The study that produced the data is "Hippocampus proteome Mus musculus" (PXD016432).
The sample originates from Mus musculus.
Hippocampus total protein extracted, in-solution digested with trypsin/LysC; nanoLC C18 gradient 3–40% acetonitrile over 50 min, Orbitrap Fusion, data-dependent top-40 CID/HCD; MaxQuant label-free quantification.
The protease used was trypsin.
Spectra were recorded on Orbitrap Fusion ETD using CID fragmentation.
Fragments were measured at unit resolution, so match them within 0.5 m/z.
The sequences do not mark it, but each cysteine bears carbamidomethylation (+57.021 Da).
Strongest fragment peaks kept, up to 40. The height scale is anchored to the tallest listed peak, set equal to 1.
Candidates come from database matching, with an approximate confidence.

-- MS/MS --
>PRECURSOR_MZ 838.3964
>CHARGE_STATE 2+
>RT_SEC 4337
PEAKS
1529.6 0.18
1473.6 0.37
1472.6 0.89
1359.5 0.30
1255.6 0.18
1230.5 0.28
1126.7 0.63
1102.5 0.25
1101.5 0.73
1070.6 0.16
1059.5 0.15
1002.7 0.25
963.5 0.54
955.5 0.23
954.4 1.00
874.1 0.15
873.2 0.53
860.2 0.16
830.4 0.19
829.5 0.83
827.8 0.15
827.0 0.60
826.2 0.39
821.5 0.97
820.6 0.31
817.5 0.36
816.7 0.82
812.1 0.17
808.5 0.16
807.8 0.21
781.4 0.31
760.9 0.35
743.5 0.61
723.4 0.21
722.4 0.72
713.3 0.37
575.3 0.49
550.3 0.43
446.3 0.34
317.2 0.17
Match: [+43.0058]-FTEEYQLFEELGK - 0.90
Formula: C77H110N16O26 | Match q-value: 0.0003 | Neutral mass: 1674.778 Da | Residues the ladder does not order: T2-E3, Q6-L7
Marked peaks:
317.2 y3
446.3 y4
550.3 b4
575.3 y5
713.3 b5
722.4 y6
723.4 y6 isotope
743.5 y12 2+
829.5 precursor-H2O 2+
954.4 b7
955.5 b7 isotope
963.5 y8
1101.5 b8
1102.5 b8 isotope
1126.7 y9
1230.5 b9
1255.6 y10
1359.5 b10
1472.6 b11
1473.6 b11 isotope
1529.6 b12